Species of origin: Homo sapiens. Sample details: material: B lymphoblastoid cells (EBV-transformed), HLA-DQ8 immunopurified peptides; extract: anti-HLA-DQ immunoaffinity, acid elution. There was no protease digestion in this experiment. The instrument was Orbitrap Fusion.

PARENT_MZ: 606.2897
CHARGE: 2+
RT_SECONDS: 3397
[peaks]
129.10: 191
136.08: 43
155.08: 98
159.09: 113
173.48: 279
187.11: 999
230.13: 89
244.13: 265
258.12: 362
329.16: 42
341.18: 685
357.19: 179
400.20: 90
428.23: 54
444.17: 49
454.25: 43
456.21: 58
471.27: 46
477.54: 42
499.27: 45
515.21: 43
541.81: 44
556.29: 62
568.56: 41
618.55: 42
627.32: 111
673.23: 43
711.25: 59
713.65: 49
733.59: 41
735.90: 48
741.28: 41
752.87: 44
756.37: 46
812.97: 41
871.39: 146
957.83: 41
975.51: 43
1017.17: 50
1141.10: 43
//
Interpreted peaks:
y(2): 187.11
y(3): 244.13
y(4): 341.18
y(5): 456.21
b(2): 258.12
b(3): 357.19
b(4): 428.23
b(5): 499.27
b(6): 556.29
b(7): 627.32
b(8): 756.37
b(9): 871.39
a(2): 230.13
a(5): 471.27
internal-PG: 155.08
imm W: 159.09
Leading candidate: WAVAAGAEDPGPA - confident
Mods: none
Elemental formula: C54H78N14O18
Calculated monoisotopic mass: 1210.5619 Da
Explained intensity: 69%
Bonds covered: 10 of 12
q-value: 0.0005
Organism: Homo sapiens
Observed mass: 1210.565 Da
Stretches of unproven order: W1-A2, P12-A13